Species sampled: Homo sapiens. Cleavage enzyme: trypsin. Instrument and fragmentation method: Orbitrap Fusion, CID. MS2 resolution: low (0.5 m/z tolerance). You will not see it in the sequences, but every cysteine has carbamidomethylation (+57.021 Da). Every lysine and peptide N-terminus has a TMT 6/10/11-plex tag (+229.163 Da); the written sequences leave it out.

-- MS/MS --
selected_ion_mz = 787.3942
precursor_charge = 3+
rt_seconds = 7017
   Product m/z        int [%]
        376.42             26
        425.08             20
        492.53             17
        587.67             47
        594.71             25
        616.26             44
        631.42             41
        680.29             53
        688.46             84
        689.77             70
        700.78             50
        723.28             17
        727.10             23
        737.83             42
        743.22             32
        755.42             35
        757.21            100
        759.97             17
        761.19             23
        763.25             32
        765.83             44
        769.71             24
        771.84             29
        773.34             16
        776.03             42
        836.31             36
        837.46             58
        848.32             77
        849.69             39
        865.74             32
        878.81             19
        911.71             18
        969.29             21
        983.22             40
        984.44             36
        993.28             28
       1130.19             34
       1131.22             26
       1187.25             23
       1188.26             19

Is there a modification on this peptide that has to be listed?
Yes, the peptide is modified: oxidation on M6.

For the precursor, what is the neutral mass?
Result 2359.161 Da; calc: (m/z − 1.00728) × 3.

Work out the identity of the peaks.
y4	631.42
y5	688.46
y6	848.32
y6++	425.08
y9++	587.67
y10++	616.26
y11++	689.77
y12++	763.25
b4	723.28
b5	836.31
b6	983.22
b8	1187.25
b8++	594.71
b10++	700.78
b11++	757.21
b13++	865.74
b16++	993.28
b8 iso1	1188.26

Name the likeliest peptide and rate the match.
- SEYNIM[Oxidation]FGPDICGPGTK [0.99]

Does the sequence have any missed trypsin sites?
No, none.

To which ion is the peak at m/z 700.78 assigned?
m/z 700.78, ion b10++, the first 10 residues (SEYNIMFGPD), charge 2+.

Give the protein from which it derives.
Calreticulin (CALR, P27797), residues 126 to 142.

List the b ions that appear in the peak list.
b4, b5, b6, b8, b10, b11, b13 and b16.